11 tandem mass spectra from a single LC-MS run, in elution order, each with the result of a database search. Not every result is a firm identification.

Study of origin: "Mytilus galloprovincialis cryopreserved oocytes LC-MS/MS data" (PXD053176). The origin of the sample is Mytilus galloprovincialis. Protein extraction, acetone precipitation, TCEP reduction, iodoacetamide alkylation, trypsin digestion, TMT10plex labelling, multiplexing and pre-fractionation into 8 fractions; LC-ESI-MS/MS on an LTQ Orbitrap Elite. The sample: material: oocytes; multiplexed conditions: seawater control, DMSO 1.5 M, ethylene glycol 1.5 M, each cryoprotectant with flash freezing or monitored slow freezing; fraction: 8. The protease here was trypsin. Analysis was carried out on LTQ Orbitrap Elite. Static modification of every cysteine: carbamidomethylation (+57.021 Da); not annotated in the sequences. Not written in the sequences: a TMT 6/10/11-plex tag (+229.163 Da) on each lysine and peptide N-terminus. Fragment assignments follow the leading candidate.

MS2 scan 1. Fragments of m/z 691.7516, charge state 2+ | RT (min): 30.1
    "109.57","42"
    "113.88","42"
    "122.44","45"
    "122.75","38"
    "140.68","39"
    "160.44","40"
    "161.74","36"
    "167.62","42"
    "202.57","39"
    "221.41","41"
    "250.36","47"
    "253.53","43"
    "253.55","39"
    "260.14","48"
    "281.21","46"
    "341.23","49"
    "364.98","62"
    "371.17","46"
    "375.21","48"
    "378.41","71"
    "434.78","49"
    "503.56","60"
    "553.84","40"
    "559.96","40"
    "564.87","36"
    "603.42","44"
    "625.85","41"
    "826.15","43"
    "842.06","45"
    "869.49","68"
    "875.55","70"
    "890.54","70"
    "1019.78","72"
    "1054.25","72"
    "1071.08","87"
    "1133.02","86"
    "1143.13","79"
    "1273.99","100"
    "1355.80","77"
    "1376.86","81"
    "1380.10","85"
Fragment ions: -
Ranking: unidentified

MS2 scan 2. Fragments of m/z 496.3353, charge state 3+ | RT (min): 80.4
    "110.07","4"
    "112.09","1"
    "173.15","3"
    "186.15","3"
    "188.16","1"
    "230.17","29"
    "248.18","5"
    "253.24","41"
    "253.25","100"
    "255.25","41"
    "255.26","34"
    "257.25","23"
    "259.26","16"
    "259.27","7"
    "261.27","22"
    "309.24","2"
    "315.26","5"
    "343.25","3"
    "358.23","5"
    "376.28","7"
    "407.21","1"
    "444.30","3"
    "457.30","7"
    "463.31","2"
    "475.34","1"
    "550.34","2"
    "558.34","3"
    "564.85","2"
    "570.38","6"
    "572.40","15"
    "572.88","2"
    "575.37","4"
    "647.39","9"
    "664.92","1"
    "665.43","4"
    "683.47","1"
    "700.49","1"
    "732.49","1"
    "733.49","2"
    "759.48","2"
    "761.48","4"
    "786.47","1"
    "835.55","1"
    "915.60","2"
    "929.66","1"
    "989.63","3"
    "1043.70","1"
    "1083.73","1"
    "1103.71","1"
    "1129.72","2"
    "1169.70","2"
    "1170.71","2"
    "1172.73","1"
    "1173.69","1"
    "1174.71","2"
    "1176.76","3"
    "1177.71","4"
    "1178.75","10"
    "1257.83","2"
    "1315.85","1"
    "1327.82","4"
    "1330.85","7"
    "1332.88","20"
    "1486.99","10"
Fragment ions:
376.28 y1
475.34 y2
572.40 y3
929.66 y4
1043.70 y5
572.88 y6²⁺
343.25 b1
444.30 b2
558.34 b3
915.60 b4
315.26 a1
1486.99 p
230.17 intact tag
Ranking: {"LTNKPVK": "85%", "anything else": "15%"}

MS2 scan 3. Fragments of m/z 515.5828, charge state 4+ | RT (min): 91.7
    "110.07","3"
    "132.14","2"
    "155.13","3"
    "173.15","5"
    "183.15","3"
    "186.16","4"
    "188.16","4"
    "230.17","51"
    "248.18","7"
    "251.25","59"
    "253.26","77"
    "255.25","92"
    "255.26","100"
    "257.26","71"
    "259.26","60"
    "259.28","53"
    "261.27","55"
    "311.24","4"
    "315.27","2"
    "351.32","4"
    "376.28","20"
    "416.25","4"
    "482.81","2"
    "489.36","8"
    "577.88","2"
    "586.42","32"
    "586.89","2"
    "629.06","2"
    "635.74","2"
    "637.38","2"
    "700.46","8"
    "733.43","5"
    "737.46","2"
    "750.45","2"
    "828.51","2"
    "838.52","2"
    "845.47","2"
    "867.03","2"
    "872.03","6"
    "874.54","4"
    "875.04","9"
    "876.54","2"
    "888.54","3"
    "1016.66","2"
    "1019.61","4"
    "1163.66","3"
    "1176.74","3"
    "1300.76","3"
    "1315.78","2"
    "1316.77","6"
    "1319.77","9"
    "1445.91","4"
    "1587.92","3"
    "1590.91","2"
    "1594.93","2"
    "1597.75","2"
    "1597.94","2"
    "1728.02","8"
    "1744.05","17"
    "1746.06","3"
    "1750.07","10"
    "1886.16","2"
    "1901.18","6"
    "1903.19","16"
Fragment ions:
376.28 y1
489.36 y2
586.42 y3
700.46 y4
416.25 b1
888.54 b3
737.46 b6²⁺
577.88 y6-NH3²⁺
230.17 intact tag
Ranking: {"WKDNKNPLK": "85%", "anything else": "15%"}

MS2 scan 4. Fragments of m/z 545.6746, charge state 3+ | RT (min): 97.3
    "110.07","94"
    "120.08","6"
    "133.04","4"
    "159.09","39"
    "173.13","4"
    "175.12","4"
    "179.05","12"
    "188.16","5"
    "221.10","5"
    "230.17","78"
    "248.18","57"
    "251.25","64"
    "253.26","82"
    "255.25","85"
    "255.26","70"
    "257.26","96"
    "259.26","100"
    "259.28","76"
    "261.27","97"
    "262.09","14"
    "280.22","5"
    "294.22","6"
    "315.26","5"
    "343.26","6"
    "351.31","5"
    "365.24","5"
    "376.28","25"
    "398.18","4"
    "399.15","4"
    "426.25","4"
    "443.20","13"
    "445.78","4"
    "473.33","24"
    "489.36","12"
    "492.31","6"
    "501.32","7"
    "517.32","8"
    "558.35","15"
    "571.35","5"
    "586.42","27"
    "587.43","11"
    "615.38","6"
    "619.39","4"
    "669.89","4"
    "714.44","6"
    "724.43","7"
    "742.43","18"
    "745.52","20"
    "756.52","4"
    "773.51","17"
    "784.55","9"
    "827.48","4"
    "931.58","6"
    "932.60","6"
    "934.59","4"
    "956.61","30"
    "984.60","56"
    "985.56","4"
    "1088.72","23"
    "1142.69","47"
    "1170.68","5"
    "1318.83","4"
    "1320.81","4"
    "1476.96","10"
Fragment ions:
376.28 y1
489.36 y2
586.42 y3
756.52 y5
343.26 b1
501.32 b3
558.35 b4
742.43 b6
724.43 b6-H2O
315.26 a1
473.33 a3
714.44 a6
110.07 H immonium
230.17 intact tag
Ranking: {"ISAGPSHGLPLK": "95%"}

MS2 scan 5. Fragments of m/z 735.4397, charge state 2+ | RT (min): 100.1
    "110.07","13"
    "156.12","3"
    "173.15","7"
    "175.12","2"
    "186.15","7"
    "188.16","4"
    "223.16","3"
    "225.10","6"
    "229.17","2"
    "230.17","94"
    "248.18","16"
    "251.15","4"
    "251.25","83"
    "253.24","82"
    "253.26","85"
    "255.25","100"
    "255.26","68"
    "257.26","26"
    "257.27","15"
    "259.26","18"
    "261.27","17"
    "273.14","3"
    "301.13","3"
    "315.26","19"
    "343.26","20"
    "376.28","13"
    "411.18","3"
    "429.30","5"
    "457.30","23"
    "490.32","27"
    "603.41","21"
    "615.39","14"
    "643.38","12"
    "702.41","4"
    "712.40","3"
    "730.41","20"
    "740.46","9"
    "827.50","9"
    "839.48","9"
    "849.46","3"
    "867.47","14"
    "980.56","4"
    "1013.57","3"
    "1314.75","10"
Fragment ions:
376.28 y1
490.32 y2
603.41 y3
740.46 y4
827.50 y5
1013.57 y6
343.26 b1
457.30 b2
643.38 b3
730.41 b4
867.47 b5
980.56 b6
712.40 b4-H2O
849.46 b5-H2O
315.26 a1
429.30 a2
615.39 a3
702.41 a4
839.48 a5
411.18 int WSH
110.07 H immonium
230.17 intact tag
Ranking: {"INWSHLNK": "98%"}

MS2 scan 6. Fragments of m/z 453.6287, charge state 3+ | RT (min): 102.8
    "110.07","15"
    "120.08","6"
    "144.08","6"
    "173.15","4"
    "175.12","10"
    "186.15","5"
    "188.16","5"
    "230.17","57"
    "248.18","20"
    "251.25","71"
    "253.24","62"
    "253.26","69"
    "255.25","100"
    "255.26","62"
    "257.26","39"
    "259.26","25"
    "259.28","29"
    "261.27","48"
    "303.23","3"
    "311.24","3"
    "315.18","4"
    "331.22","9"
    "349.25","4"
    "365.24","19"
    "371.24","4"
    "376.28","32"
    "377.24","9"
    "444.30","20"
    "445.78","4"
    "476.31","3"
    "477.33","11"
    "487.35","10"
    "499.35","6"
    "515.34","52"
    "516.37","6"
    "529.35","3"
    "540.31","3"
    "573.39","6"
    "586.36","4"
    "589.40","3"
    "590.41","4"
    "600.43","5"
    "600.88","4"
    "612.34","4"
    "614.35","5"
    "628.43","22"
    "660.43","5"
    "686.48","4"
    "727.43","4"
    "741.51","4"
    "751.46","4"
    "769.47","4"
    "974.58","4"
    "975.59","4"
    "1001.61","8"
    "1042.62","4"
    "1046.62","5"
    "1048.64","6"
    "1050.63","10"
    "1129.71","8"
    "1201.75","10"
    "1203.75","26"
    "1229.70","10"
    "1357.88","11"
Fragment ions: -
Ranking: not identified

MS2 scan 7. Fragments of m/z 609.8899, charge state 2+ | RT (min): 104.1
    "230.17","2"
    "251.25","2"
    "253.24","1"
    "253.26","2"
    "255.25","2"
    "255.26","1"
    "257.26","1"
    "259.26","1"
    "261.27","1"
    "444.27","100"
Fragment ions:
230.17 intact tag
Ranking: {"VAMQLAK": "55%", "anything else": "45%"}

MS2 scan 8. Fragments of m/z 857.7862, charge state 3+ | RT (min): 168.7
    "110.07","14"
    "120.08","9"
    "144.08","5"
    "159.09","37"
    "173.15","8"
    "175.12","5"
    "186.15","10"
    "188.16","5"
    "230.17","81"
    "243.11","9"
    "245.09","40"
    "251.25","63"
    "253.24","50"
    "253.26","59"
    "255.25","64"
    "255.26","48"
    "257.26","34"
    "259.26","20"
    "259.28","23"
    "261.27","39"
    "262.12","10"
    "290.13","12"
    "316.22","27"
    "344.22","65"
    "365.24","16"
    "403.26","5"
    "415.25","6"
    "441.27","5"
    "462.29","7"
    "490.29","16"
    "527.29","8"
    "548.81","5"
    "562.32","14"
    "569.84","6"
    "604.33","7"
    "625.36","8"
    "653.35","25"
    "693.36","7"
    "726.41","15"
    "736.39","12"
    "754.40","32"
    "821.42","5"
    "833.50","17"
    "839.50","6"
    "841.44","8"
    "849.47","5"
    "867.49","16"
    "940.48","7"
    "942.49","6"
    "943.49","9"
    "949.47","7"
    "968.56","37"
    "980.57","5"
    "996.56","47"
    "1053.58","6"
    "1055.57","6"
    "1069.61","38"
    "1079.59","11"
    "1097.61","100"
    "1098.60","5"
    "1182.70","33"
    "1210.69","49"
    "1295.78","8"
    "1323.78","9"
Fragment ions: -
Ranking: unknown

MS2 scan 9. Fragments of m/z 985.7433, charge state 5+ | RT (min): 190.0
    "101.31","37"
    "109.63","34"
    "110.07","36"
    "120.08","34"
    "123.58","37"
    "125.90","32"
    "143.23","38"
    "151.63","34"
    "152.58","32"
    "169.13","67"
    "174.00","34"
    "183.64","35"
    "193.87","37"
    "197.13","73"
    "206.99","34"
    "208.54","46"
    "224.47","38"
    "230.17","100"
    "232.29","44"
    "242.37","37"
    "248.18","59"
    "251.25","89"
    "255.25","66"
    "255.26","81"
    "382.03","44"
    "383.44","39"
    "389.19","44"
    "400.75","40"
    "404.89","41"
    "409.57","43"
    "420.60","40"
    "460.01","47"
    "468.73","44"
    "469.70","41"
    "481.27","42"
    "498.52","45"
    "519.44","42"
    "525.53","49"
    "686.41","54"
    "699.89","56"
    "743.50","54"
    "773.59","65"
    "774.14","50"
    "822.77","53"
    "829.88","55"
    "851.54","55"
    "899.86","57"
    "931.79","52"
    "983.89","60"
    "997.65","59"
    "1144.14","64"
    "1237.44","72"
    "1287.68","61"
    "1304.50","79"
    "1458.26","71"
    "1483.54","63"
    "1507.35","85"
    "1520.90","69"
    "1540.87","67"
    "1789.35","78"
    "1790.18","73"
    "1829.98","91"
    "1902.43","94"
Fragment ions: -
Ranking: unidentified

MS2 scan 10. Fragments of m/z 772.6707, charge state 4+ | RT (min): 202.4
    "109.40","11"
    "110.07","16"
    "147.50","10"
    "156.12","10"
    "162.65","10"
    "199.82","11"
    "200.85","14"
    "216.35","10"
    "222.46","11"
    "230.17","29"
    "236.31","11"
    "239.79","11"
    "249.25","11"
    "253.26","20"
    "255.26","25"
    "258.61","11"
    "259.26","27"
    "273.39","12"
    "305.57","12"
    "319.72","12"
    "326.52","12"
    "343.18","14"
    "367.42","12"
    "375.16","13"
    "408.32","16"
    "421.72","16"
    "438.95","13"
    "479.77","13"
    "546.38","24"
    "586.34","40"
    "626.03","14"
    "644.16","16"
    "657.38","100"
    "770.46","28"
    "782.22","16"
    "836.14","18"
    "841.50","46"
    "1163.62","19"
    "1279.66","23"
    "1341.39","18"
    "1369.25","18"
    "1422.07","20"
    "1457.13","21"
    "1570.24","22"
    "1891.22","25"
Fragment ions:
546.38 y3
586.34 b4
657.38 b5
770.46 b6
841.50 b7
110.07 H immonium
230.17 intact tag
Ranking: {"GEAVALAIAQMTTAVMATCDHGIVAK": "60%", "anything else": "40%"}

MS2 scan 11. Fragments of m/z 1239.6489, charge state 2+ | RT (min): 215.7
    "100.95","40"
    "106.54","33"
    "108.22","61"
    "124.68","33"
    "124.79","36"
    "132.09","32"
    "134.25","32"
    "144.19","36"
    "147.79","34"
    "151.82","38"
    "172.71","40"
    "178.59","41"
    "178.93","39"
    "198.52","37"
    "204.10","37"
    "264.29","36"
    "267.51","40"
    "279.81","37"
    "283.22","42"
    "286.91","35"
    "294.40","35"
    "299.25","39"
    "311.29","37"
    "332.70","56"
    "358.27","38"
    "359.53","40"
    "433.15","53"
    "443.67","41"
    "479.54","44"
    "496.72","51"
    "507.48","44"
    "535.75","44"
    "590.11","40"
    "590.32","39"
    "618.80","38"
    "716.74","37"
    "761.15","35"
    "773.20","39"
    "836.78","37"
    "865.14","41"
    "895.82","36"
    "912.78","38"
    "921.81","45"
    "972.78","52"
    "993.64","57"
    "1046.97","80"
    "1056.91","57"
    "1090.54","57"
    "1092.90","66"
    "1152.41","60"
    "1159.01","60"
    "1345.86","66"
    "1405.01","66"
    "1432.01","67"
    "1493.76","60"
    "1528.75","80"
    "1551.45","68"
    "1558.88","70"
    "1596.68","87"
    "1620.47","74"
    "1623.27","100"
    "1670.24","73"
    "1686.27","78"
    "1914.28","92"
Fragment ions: -
Ranking: not identified